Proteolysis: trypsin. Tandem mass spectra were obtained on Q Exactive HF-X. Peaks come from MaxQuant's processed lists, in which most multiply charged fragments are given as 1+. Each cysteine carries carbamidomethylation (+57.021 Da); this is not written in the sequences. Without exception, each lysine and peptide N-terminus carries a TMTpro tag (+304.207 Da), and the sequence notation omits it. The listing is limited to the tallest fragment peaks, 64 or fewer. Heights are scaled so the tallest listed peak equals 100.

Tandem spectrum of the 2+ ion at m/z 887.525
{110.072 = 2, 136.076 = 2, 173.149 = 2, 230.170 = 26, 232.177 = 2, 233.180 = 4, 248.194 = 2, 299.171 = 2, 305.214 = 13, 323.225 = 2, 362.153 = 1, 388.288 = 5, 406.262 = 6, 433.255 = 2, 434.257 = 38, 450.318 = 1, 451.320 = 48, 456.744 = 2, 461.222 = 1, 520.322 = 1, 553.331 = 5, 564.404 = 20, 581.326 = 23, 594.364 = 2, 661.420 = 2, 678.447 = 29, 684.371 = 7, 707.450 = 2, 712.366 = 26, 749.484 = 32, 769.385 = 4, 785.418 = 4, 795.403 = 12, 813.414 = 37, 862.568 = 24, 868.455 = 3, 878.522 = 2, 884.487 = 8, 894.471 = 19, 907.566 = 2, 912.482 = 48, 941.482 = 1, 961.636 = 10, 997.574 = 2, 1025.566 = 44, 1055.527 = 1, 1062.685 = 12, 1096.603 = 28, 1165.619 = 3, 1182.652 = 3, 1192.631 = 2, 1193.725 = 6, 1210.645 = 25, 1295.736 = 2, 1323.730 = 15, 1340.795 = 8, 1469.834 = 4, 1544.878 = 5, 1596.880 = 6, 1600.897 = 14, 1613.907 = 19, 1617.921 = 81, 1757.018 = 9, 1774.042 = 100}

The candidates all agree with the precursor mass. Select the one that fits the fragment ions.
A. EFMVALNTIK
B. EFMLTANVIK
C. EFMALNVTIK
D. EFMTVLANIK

D; EFMTVLANIK. Tally of matched b and y ions: 10 for A, 10 for B, 10 for C and 18 for D.

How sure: almost certain
Fragment annotation: internal-LAN = 299.171; tag ion = 305.214; a(1) = 406.262; b(1) = 434.257; y(1) = 451.320; a(2) = 553.331; y(2) = 564.404; b(2) = 581.326; y(3)-NH3 = 661.420; y(3) = 678.447; a(3) = 684.371; b(3) = 712.366; y(4) = 749.484; a(4) = 785.418; b(4)-H2O = 795.403; b(4) = 813.414; y(5) = 862.568; p-H2O^2+ = 878.522; a(5) = 884.487; b(5)-H2O = 894.471; b(5) = 912.482; y(6) = 961.636; a(6) = 997.574; b(6) = 1025.566; y(7) = 1062.685; b(7) = 1096.603; a(8) = 1182.652; b(8)-H2O = 1192.631; y(8) = 1193.725; b(8) = 1210.645; a(9) = 1295.736; b(9) = 1323.730; y(9) = 1340.795; p = 1774.042